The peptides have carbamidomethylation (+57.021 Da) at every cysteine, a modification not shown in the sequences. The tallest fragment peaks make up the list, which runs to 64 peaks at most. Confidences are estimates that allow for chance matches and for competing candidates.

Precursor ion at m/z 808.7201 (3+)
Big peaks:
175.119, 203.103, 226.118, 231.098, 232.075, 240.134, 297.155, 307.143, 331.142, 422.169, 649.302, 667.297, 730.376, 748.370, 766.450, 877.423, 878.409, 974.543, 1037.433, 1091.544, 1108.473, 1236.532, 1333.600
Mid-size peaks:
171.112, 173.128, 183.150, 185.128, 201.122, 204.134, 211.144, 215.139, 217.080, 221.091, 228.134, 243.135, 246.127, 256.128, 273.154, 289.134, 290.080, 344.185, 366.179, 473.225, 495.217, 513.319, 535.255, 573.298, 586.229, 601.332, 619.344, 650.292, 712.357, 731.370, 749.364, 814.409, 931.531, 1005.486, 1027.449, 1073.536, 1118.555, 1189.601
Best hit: TEIEKEFLTPGAACEVNIDCK
How sure: very high
Elemental formula: C103H166N26O37S2
Precursor error: +1.5 ppm
Explained intensity: 64%
Cleavages seen: 14 of 20
Species: Dreissena polymorpha
Neutral mass: 2423.138 Da
Identified fragments: 203.103 a2 | 215.139 LT internal | 226.118 PGA internal | 228.134 NI internal | 231.098 b2 | 232.075 AC internal | 243.135 EI internal | 256.128 TPG internal | 289.134 y2-H2O | 290.080 CE internal | 297.155 PGAA internal | 307.143 y2 | 344.185 b3 | 366.179 y6-NH3 2+ | 422.169 y3 | 473.225 b4 | 535.255 y4 | 586.229 PGAACE internal | 649.302 y5 | 667.297 y12 2+ | 712.357 b6-H2O | 730.376 b6 | 748.370 y6 | 877.423 b7 | 1037.433 y8 | 1073.536 b9-H2O | 1091.544 b9 | 1108.473 y9 | 1236.532 y11 | 1333.600 y12

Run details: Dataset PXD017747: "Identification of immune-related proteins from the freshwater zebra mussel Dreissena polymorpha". The sample under study is from Dreissena polymorpha. The peptides result from digestion with trypsin. Spectrometer: Q Exactive HF.